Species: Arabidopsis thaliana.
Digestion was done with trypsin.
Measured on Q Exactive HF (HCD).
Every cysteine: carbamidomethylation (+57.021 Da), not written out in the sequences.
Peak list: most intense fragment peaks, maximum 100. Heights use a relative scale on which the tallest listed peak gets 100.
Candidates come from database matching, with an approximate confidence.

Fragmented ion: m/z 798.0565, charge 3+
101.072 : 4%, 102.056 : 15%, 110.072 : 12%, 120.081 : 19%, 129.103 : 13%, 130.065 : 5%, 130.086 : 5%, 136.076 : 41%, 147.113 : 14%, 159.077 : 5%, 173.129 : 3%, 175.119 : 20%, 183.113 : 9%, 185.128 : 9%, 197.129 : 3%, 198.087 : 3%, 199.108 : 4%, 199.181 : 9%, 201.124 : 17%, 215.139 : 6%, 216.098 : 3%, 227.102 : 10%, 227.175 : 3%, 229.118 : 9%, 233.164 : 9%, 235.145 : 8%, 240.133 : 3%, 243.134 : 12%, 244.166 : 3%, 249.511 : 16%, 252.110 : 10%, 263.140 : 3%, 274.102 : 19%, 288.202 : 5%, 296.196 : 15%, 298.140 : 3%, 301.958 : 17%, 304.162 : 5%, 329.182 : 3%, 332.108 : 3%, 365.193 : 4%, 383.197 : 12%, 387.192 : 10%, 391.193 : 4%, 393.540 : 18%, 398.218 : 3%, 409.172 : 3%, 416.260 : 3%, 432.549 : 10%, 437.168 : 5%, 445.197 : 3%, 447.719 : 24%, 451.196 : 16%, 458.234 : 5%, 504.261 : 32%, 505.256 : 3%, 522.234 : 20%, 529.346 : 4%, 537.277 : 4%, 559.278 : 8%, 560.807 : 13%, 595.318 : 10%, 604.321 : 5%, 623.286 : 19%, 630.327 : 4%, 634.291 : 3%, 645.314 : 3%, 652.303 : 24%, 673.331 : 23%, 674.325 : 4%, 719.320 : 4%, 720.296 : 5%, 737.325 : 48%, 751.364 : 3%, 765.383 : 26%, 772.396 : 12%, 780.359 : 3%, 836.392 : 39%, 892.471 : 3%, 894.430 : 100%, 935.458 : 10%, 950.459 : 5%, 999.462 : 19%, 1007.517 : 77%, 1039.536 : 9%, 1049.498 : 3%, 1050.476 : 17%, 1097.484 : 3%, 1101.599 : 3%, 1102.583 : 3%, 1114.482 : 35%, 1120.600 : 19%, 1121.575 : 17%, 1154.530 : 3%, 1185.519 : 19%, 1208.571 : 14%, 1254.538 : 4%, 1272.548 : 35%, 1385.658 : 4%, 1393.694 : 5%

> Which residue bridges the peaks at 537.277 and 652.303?
The separation is 115.026, consistent with aspartate (D) at residue mass 115.027.

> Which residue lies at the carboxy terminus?
R = arginine.

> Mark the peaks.
102.056 [immonium E] | 110.072 [immonium H] | 136.076 [immonium Y] | 159.077 [internal-SA] | 173.129 [internal-IS-CO] | 175.119 [y1] | 183.113 [internal-IS-H2O] | 197.129 [internal-IT-H2O] | 198.087 [internal-NT-H2O] | 199.181 [internal-LI-CO] | 201.124 [internal-IS] | 215.139 [internal-IT] | 216.098 [internal-NT] | 227.175 [internal-LI] | 229.118 [internal-DI] | 235.145 [internal-YV-CO] | 243.134 [internal-IE] | 252.110 [b2] | 263.140 [internal-YV] | 274.102 [internal-SAD] | 304.162 [y2] | 329.182 [internal-NIT] | 365.193 [b3] | 383.197 [b7²⁺] | 437.168 [internal-SADY] | 447.719 [b8²⁺] | 451.196 [y3] | 458.234 [y4-CH4SO] | 504.261 [b9²⁺] | 522.234 [y4] | 537.277 [b5] | 560.807 [b10²⁺] | 595.318 [b11-H2O²⁺] | 604.321 [b11²⁺] | 623.286 [y5] | 634.291 [b6-H2O] | 652.303 [b6] | 719.320 [y6-H2O] | 720.296 [y6-NH3] | 737.325 [y6] | 765.383 [b7] | 772.396 [y7-CH4SO] | 836.392 [y7] | 894.430 [b8] | 935.458 [y8-CH4SO] | 999.462 [y8] | 1007.517 [b9] | 1102.583 [b10-H2O] | 1114.482 [y9] | 1120.600 [b10] | 1185.519 [y10] | 1254.538 [y11-H2O] | 1272.548 [y11] | 1393.694 [b13]

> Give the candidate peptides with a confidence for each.
HNITADIELISADYVNTAM[+15.9949]ER
Confidence: 0.99

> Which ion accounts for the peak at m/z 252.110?
That's b2 at m/z 252.110, in other words the first 2 residues (HN), charge 1+.